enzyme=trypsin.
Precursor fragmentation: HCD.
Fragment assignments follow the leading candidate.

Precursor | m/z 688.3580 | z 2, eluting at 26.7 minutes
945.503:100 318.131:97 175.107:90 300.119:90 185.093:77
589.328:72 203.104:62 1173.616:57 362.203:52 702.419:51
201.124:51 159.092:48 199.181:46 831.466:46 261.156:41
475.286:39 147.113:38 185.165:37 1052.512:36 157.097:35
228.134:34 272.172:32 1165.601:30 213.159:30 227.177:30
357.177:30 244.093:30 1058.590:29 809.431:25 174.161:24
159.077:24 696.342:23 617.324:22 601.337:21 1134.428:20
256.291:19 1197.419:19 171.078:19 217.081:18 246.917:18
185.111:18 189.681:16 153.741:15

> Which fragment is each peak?
147.113 → y1
261.156 → y2
362.203 → y3
475.286 → y4
589.328 → y5
702.419 → y6
831.466 → y7
945.503 → y8
1058.590 → y9
1173.616 → y10
203.104 → b2
318.131 → b3
185.093 → b2-H2O
300.119 → b3-H2O
175.107 → a2
217.081 → int(TD)
228.134 → int(IN)
244.093 → int(NE)
357.177 → int(INE)

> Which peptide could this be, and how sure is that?
TTDINEINLTNK [near certain, 99%]

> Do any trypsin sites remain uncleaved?
None.